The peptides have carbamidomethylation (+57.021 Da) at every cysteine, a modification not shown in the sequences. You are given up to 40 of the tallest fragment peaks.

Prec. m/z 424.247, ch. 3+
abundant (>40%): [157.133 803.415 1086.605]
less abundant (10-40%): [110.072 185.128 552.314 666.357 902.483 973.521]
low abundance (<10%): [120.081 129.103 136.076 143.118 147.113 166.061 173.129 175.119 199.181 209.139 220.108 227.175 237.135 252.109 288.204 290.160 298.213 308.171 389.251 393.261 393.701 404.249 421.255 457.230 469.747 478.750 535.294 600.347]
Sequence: ALLAVHNYTLR
Confidence in the match: secure
Close rivals: n/a
Modifications: none
Molecular formula: C58H95N17O15
Bonds covered: 10 of 10
Order taken from the database: none
Peak annotations:
175.119,y1+
288.204,y2+
389.251,y3+
552.314,y4+
666.357,y5+
803.415,y6+
902.483,y7+
973.521,y8+
1086.605,y9+
600.347,y10++
185.128,b2+
298.213,b3+
393.701,y6-NH3++
478.750,y8-NH3++
157.133,a2+
199.181,int(LL-CO)
209.139,int(VH-CO)
227.175,int(LL)
237.135,int(VH)
252.109,int(HN)
308.171,int(AVH)
421.255,int(LAVH)
110.072,Imm-H
136.076,Imm-Y

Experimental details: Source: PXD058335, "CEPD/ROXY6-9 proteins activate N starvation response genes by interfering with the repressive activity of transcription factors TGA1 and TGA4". Sample source (organism): Arabidopsis thaliana. Experimental condition: strain: Col-0; material: root; treatment: biotin 150 µM, 1 h; extract: streptavidin pull-down of biotinylated proteins. Cleavage enzyme: trypsin. The mass spectrometer used for acquisition was Q Exactive HF. Peaks come from MaxQuant's processed lists, in which most multiply charged fragments are given as 1+.